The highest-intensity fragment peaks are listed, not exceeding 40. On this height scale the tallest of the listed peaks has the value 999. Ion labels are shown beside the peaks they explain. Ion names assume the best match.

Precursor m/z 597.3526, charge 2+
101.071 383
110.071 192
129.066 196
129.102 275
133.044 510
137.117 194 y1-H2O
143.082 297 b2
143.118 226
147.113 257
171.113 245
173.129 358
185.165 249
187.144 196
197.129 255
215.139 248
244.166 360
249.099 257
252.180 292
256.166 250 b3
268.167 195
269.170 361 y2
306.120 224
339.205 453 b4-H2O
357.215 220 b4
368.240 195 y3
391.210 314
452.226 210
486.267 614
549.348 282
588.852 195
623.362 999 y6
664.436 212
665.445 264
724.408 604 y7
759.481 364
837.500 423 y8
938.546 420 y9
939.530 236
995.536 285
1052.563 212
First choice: AALTLTPSAVNK(+8)
Est. probability: 0.99
Modifications: a heavy SILAC label on K12
Formula: C46[13C]6H92N12[15N]2O17
Monoisotopic mass: 1192.6907 Da
Mass error: -0.0 ppm
Explained intensity: 35%
Bonds covered: 7 of 11
Organism: Homo sapiens
Measured neutral mass: 1192.691 Da
Residues the ladder does not order: P7-A9, N11-K12

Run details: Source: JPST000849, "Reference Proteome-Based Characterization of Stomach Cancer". This one is from Homo sapiens. Sample conditions: strain: MKN-74; material: cells; health: stomach cancer; fraction: fraction 7. Protein digestion was performed with trypsin. Fragmentation was carried out by HCD, with Q Exactive as the instrument.